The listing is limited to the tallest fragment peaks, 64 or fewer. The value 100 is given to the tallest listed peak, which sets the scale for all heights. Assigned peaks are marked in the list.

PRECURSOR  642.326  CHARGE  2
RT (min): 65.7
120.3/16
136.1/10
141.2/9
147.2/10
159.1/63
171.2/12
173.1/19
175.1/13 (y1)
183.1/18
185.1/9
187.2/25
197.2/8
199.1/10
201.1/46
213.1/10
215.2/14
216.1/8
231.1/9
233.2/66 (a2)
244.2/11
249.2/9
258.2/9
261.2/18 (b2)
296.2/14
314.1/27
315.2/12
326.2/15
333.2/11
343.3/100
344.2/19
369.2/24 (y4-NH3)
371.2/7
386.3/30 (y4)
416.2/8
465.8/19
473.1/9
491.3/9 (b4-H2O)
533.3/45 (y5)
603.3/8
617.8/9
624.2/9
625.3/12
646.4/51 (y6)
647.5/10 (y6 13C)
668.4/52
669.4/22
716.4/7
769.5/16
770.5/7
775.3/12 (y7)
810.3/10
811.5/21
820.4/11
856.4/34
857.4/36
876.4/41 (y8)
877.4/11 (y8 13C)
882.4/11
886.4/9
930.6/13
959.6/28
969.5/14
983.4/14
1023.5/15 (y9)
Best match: FIM[Oxidation]TEIFPGGR
Confidence: secure, 99%
Alternatives: none
Molecular formula: C59H90N14O16S
Theoretical neutral mass: 1282.6380 Da
Explained intensity: 28%
Species: Mycolicibacterium smegmatis

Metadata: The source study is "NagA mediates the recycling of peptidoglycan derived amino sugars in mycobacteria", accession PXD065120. Taxon: Mycolicibacterium smegmatis. Sample conditions: material: whole cells; medium: Middlebrook 7H9; time: mid-exponential phase (OD600 0.8); genotype: nagA deletion mutant. The digesting enzyme was trypsin. Instrument = Orbitrap Fusion. MS2 resolution: low (0.5 m/z tolerance).